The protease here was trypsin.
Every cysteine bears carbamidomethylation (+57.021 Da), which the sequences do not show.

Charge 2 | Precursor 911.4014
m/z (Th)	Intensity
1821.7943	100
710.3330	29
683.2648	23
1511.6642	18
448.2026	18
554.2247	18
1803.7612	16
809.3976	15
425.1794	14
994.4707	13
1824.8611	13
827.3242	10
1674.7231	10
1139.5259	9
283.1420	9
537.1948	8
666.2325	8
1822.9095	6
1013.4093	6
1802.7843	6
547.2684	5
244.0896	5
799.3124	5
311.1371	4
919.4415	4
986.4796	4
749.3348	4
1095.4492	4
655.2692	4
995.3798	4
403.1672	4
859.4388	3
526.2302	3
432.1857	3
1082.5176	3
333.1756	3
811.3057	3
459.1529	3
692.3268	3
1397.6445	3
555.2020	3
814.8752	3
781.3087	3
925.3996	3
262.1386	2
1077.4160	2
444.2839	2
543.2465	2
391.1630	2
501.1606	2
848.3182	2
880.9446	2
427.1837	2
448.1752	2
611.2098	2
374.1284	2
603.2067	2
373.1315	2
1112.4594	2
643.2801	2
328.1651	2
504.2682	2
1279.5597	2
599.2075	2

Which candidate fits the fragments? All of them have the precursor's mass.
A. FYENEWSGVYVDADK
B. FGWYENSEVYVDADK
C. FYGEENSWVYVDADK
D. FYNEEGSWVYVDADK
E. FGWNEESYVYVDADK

(D)
Totals of matched b and y ions: 14 for A, 13 for B, 13 for C, 18 for D and 10 for E.

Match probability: 99%
Assigned peaks:
- parent, 1821.7943
- y6, 710.3330
- b5, 683.2648
- y13, 1511.6642
- y4, 448.2026
- b4, 554.2247
- y7, 809.3976
- b3, 425.1794
- b7, 827.3242
- y14, 1674.7231
- y10, 1139.5259
- a2, 283.1420
- b4-NH3, 537.1948
- b5-NH3, 666.2325
- b8, 1013.4093
- y5, 547.2684
- internal-NE, 244.0896
- a7, 799.3124
- b2, 311.1371
- b9-NH3, 1095.4492
- a5, 655.2692
- b8-H2O, 995.3798
- a4, 526.2302
- y9, 1082.5176
- y3, 333.1756
- y6-H2O, 692.3268
- y12, 1397.6445
- y2, 262.1386
- internal-NEE, 373.1315
- b9, 1112.4594